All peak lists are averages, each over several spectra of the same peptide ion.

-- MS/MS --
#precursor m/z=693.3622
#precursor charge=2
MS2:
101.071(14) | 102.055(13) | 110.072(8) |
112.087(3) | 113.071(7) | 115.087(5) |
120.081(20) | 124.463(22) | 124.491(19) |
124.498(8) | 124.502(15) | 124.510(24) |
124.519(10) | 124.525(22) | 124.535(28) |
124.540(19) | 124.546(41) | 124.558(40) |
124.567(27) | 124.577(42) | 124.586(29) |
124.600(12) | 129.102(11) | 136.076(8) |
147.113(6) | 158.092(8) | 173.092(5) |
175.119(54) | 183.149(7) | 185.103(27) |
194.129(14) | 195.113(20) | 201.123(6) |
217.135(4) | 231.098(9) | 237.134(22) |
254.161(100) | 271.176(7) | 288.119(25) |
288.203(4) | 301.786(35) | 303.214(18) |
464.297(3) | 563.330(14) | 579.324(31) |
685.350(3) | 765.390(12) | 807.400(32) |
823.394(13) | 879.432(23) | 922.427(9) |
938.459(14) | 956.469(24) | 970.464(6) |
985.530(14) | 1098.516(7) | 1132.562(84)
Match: PRPIDDEFQLR
Conf.: 99%
Other candidates: nothing close
Theoretical neutral mass: 1384.7099 Da | Explained intensity: 40% | Bonds covered: 7 of 10 | From protein: Bifunctional uridylyltransferase/uridylyl-removing enzyme (glnD, P27249) | Residues: 347-357 | Stretches of unproven order: P1-R2, P3-I4, D6-E7
Peak annotations:
- y1 +R, 175.12
- y2 +L, 288.20
- y4 +FQ, 563.33
- y6 +DE, 807.40
- y7 +D, 922.43
- y9 +PI, 1132.56
- b2 +PR, 254.16
- b4 +PI, 464.30
- b5 +D, 579.32
- b7 +DE, 823.39
- b8 +F, 970.46
- b9 +Q, 1098.52
- y1-NH3, 158.09
- y2-NH3, 271.18
- b2-NH3, 237.13
- immonium Q, 101.07
- immonium E, 102.06
- immonium R-NH3, 112.09
- immonium F, 120.08

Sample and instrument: Origin (species): Escherichia coli. The data were collected using HCD fragmentation.